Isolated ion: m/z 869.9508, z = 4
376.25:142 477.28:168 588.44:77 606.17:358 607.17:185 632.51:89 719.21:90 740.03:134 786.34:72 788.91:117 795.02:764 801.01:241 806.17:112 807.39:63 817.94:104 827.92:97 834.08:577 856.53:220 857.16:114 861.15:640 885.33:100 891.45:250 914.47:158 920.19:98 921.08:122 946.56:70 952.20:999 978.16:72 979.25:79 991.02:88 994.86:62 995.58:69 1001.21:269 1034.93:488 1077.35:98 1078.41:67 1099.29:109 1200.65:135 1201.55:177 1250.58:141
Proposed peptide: [+229.1629]-SENGLEFTSSGSANTETTK[+229.1629]VN[+0.9840]GSLETK[+229.1629] [leaning, 70%]
Precursor neutral mass: 3475.774 Da
Peak assignments: 376.25: y1+; 477.28: y2+; 606.17: y3+; 719.21: y4+; 1077.35: y8+; 991.02: y14++; 856.53: b15++; 921.08: b16++; 1200.65: b19++; 1250.58: b20++; 588.44: y3-H2O+; 740.03: b13-H2O++; 806.17: b14++ or y5+; 607.17: y3+ isotope; 1078.41: y8+ isotope

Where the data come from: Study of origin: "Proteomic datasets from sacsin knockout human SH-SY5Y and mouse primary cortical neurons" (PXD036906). Species: Mus musculus. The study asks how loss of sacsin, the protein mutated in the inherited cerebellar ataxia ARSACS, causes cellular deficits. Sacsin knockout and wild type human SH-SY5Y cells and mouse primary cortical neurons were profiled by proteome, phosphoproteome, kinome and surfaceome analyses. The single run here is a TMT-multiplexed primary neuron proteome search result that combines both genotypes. The proteins had been digested by trypsin. Fragmentation was done with CID. Fragment m/z values are accurate only to about 0.5.